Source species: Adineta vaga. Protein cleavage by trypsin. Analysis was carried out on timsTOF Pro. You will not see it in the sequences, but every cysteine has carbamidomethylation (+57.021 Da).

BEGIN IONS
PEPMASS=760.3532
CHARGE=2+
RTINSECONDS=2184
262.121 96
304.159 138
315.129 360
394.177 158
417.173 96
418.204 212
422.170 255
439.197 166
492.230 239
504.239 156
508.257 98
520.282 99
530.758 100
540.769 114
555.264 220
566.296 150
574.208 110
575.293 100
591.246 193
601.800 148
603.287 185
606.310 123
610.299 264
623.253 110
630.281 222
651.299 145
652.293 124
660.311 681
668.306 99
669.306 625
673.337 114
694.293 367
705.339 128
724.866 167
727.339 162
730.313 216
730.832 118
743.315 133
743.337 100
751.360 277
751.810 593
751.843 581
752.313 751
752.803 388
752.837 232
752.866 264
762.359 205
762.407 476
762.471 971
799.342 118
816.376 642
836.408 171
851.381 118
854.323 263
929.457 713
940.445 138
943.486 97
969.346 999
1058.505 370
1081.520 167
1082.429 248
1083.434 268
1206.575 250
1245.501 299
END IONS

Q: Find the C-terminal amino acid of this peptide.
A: R, arginine.

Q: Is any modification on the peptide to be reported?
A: No.

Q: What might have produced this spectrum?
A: AENFELFNHNER
Reliability: 0.99

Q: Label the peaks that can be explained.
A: 304.159 y2; 418.204 y3; 555.264 y4; 669.306 y5; 816.376 y6; 929.457 y7; 1058.505 y8; 603.287 y9++; 660.311 y10++; 315.129 b3; 591.246 b5; 851.381 b7; 651.299 y5-H2O; 799.342 y6-NH3; 574.208 b5-NH3; 751.843 precursor-NH3++

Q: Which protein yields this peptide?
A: Paramyosin (EDS130_LOCUS14933, A0A814GX63, Adineta ricciae), residues 402 to 413; it is shared, with other genes numbering 2.

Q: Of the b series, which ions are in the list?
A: b3, b5 and b7.

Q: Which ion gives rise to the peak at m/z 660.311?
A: The ion y10++ gives the peak at m/z 660.311; it corresponds to the last 10 residues (NFELFNHNER), charge 2+.